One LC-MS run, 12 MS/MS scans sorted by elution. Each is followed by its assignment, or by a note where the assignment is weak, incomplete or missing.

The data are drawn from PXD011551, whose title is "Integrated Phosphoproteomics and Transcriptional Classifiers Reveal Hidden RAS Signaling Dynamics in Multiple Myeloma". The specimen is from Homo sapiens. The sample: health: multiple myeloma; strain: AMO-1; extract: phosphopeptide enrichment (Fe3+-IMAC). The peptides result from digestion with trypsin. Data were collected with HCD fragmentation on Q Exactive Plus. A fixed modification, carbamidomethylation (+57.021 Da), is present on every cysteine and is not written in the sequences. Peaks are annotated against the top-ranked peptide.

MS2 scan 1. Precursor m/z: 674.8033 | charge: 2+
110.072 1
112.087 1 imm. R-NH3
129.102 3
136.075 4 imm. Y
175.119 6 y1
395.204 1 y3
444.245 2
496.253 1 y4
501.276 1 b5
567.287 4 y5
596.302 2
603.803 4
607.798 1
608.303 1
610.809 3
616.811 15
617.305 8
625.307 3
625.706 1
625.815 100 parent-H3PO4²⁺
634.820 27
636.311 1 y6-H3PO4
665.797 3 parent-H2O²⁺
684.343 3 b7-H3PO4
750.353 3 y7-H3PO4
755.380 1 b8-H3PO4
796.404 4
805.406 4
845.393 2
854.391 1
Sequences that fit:
1) SSGLRNS[Phospho]ATGYR - 98%
Theoretical neutral mass: 1347.5932 Da
Taxon: Homo sapiens
Order taken from the database: S1-R5, N6-S7, G10-Y11

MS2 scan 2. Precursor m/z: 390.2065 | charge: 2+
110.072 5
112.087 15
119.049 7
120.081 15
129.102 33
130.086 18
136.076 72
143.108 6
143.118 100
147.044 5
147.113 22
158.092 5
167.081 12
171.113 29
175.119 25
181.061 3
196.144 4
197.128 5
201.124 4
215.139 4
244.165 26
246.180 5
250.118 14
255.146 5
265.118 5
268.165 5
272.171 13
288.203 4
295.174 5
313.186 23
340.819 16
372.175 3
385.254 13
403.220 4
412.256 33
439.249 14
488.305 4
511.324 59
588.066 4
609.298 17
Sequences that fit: unassigned

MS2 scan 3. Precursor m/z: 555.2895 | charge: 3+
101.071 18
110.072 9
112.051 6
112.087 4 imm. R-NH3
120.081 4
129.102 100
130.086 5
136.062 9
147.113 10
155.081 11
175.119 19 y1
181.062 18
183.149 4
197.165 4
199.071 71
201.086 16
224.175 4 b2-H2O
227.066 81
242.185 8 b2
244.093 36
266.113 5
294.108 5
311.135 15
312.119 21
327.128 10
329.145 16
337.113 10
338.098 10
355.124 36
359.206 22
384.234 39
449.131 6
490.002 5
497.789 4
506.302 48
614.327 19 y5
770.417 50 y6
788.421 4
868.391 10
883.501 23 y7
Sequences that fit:
1) KIYCTDLRNPDIR - 70%

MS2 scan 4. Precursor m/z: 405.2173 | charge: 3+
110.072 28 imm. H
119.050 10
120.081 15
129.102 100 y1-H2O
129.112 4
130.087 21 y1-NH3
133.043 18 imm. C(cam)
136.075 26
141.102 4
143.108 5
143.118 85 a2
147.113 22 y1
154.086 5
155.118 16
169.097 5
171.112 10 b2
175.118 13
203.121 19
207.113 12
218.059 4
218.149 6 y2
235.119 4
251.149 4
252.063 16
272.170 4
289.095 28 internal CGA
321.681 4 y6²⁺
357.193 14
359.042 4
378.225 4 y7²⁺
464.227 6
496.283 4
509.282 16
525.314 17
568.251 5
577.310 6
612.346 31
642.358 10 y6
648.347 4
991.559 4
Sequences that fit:
1) GLCGAIHSSIAK - 90%
Theoretical neutral mass: 1212.6285 Da
Taxon: Homo sapiens
Order taken from the database: G1-L2, C3-A5, H7-I10

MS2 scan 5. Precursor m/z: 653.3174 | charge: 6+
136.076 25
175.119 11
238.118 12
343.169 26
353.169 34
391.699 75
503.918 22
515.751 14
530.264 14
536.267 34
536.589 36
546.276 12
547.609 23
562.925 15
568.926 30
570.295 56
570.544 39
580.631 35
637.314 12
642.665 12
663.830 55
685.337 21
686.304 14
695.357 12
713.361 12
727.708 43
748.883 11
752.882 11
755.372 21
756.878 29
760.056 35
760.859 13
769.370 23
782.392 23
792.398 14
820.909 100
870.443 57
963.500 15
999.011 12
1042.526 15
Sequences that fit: unassigned

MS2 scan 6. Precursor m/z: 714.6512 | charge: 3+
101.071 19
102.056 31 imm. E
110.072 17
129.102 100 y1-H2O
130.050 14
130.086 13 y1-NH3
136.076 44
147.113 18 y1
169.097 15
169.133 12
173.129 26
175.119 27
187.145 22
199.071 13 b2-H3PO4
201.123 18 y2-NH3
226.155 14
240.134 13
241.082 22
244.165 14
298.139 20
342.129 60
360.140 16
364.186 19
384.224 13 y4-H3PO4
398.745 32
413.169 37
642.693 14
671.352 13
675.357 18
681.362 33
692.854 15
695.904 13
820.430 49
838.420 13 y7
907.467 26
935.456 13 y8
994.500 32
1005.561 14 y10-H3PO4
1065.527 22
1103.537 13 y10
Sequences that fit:
1) S[Phospho]ETAPAETATPAPVEKS[Phospho]PAK - 70%
2) SETAPAETAT[Phospho]PAPVEKS[Phospho]PAK - 10%
3) SET[Phospho]APAETATPAPVEKS[Phospho]PAK - 5%
Taxon: Homo sapiens

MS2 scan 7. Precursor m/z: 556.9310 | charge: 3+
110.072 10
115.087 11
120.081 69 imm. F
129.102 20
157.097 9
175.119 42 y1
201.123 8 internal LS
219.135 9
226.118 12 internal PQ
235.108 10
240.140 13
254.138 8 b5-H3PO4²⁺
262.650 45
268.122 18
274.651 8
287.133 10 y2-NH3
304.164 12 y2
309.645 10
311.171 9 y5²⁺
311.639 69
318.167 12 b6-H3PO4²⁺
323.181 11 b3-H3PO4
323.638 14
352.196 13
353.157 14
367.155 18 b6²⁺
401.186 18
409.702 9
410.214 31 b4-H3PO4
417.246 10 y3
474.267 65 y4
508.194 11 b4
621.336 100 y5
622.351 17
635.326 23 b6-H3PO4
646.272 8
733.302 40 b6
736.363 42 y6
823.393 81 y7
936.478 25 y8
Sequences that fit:
1) S[Phospho]PRSPQLSDFGLER - 50%
2) SPRS[Phospho]PQLSDFGLER - 45%
Taxon: Homo sapiens

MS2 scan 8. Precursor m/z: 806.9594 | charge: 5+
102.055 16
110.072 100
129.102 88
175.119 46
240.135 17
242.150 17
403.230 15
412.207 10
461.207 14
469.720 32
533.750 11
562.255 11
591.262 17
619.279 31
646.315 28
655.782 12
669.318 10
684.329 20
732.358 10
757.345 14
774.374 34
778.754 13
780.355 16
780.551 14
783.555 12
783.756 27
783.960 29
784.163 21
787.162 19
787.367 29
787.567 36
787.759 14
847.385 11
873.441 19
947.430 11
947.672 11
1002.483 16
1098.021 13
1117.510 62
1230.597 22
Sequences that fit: not identified

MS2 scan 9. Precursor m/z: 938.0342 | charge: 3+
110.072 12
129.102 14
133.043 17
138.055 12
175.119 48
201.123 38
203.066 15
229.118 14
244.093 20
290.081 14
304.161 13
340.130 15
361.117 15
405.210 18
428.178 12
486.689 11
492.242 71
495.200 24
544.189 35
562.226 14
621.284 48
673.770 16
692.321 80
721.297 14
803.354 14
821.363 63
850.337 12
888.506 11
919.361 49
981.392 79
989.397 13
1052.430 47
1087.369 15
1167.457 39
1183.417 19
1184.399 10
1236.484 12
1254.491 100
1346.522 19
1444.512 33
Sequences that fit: unknown

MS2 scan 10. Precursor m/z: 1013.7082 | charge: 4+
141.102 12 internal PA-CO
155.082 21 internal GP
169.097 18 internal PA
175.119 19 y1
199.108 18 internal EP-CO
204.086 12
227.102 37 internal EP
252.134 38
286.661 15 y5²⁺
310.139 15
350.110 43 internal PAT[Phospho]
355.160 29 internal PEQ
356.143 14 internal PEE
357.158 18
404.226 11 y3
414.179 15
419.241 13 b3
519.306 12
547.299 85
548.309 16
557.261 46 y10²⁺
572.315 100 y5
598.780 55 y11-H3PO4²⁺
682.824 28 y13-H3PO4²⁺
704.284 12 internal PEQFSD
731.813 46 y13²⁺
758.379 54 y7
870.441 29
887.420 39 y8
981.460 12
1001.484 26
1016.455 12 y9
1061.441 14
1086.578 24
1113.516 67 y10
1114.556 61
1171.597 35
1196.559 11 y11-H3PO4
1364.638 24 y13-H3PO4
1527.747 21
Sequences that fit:
1) RYVEPPEM[Oxidation]IGPMLPEQFSDEVEPAT[Phospho]PEEGEPATQR - 50%
2) RYVEPPEMIGPM[Oxidation]LPEQFSDEVEPAT[Phospho]PEEGEPATQR - 40%
Taxon: Homo sapiens

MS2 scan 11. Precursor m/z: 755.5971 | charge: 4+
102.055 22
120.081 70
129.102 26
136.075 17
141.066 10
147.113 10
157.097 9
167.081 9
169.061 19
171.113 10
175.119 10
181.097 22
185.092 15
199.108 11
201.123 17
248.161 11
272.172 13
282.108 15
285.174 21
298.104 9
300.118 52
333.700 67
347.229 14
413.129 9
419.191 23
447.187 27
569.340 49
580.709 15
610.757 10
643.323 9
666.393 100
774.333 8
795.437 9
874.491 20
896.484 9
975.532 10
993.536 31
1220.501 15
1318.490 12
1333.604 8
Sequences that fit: no peptide assigned

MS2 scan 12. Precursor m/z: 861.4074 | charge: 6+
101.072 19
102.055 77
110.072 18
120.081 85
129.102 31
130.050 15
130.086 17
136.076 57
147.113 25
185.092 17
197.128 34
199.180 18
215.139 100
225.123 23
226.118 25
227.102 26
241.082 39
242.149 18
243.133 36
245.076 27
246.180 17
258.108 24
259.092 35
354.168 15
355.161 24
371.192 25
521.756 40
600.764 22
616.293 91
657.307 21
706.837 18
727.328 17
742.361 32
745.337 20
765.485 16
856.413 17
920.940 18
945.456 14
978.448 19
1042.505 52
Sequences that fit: unidentified